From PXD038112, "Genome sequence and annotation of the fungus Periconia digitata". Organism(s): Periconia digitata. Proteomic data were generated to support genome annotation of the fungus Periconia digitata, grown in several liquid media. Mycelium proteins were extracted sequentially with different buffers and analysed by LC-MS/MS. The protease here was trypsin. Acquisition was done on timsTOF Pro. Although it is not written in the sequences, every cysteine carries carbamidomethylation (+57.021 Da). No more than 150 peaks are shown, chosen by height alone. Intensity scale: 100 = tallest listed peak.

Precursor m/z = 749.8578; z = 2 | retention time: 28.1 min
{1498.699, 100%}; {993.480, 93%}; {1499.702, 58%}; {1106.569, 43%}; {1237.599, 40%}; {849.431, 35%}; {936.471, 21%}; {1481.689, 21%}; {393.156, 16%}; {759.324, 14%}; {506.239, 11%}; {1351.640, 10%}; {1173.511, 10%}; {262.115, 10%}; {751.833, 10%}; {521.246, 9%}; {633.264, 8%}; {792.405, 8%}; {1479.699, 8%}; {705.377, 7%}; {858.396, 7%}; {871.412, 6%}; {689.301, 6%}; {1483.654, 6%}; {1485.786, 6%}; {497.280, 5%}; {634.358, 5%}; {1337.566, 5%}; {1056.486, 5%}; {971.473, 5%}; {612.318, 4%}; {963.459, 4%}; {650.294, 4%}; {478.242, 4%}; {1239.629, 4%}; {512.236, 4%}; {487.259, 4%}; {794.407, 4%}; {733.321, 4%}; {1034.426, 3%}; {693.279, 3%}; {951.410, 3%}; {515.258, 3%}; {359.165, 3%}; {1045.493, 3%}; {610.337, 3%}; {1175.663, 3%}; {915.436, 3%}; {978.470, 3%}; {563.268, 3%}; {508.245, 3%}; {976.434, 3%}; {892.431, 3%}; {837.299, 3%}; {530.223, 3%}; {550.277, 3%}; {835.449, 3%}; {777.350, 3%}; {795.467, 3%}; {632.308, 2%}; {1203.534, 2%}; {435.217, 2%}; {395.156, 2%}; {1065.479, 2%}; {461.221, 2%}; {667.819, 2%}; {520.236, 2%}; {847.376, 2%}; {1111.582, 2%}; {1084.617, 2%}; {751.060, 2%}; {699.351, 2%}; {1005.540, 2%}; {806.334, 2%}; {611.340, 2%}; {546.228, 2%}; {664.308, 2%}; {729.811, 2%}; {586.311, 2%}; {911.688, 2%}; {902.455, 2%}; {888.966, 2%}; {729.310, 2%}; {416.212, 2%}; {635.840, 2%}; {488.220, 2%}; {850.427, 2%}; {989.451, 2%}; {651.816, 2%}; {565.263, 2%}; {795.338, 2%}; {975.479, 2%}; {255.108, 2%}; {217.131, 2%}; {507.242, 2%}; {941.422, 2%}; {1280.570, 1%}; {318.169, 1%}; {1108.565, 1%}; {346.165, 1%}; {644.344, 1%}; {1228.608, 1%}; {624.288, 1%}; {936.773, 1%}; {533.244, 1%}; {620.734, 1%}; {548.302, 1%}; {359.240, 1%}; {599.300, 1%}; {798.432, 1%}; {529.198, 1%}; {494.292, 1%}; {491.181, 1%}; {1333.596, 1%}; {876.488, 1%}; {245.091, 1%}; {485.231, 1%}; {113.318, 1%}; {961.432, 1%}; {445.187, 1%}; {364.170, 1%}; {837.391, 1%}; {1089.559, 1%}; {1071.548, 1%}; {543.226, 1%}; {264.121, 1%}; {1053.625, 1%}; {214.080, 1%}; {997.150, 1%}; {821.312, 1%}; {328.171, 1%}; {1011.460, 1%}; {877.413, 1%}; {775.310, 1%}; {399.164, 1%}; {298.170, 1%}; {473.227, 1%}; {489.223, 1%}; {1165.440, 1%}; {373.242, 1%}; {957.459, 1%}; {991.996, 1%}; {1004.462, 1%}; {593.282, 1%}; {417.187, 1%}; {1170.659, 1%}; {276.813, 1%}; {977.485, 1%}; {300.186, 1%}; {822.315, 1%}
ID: FNMLGSGSALSETGK (confidence 0.99)
Modifications: none
Molecular formula: C63H103N17O23S
Error: -8.2 ppm
Explained intensity: 43%
Bond coverage: 10 of 14
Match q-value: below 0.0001
Measured neutral mass: 1497.701 Da
Fragment annotation:
993.480  y11
1106.569  y12
1237.599  y13
849.431  y9
936.471  y10
393.156  b3
506.239  b4
1351.640  y14
262.115  b2
521.246  y5
633.264  b6-NH3
792.405  y8
705.377  y7
689.301  b7-H2O
650.294  b6
978.470  b10
563.268  b5
1065.479  b11
667.819  y14-NH3(2+)
847.376  b9-H2O
546.228  b5-NH3
416.212  y4-H2O
850.427  y9 iso1
975.479  y11-H2O
507.242  b4 iso1
245.091  b2-NH3
961.432  b10-NH3
1089.559  y12-NH3